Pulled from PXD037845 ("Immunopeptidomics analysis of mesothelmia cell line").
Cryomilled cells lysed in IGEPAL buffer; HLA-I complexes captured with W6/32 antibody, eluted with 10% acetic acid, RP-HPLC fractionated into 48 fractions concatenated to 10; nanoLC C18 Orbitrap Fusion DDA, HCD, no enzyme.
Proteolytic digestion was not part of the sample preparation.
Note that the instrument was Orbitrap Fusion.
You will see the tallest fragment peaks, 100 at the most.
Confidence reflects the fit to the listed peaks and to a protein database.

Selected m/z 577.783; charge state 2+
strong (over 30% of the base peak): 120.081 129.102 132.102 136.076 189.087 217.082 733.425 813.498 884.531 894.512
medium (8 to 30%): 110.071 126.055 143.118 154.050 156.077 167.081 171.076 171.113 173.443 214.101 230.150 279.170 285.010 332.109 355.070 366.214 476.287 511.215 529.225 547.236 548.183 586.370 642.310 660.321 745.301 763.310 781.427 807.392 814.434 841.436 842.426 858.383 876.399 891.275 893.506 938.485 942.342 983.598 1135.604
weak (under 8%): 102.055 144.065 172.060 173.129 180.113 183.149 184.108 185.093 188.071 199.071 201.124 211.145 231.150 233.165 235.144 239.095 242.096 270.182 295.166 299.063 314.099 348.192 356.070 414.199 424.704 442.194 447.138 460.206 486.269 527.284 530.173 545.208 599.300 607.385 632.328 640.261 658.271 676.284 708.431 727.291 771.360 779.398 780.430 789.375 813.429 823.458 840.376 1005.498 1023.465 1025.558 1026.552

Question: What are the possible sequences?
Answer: SEDDTKSLFL
How sure: 99%

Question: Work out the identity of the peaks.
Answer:
Imm-E 102.055
Imm-F 120.081
y1 132.102
a2 189.087
b2-H2O 199.071
b2 217.082
y2 279.170
b3-H2O 314.099
b3 332.109
int(SLF) 348.192
b4 447.138
int(DDTK) 460.206
int(KSLF) 476.287
b5-H2O 530.173
b5 548.183
y5 607.385
b6-H2O 658.271
b6 676.284
y6 708.431
b7-H2O 745.301
b7 763.310
y7 823.458
b8-H2O 858.383
b8 876.399
y8 938.485
b9 1023.465

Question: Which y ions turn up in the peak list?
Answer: y1, y2, y5, y6, y7 and y8.

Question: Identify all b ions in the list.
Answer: b2, b3, b4, b5, b6, b7, b8 and b9.

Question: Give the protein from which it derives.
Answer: Proteasome activator complex subunit 4 (PSME4, Q14997), residues 883 to 892.

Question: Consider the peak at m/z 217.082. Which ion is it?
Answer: Ion b2 is the peak at m/z 217.082: the first 2 residues (SE), charge 1+.